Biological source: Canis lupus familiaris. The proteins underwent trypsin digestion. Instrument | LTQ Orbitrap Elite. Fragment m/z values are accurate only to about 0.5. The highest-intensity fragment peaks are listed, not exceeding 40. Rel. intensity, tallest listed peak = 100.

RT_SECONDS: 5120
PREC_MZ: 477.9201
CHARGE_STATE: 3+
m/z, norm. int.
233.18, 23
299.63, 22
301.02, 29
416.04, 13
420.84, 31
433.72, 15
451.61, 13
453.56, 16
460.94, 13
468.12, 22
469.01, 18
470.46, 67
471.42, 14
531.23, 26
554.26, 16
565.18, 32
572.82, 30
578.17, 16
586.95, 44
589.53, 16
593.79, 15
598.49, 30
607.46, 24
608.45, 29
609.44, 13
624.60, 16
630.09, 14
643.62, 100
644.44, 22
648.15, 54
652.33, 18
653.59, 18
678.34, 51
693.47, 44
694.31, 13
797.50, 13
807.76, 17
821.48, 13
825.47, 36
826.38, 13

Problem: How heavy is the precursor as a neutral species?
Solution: 1430.738 Da, found by subtracting 1.00728 from the m/z and multiplying the difference by 3.

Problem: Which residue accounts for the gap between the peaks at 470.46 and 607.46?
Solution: A gap of 137.00 fits histidine (H), residue mass 137.06.

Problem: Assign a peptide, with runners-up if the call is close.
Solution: {"HYTEFFHPILK": "99%"}

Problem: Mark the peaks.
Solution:
301.02	b2
451.61	y7(2+)
470.46	y4
471.42	y4 13C
531.23	b4
586.95	b9(2+)
607.46	y5
643.62	b10(2+)
648.15	y10(2+)
678.34	b5
825.47	b6
826.38	b6 13C

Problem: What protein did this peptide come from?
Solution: Ceruloplasmin (CP, A0A8C0S5L9), residues 903 to 913; number of other genes with the same peptide: 2.

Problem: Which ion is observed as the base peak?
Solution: The identity of the m/z 643.62 peak is b10(2+): the first 10 residues (HYTEFFHPIL), charge 2+.

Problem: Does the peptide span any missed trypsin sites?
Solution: None present.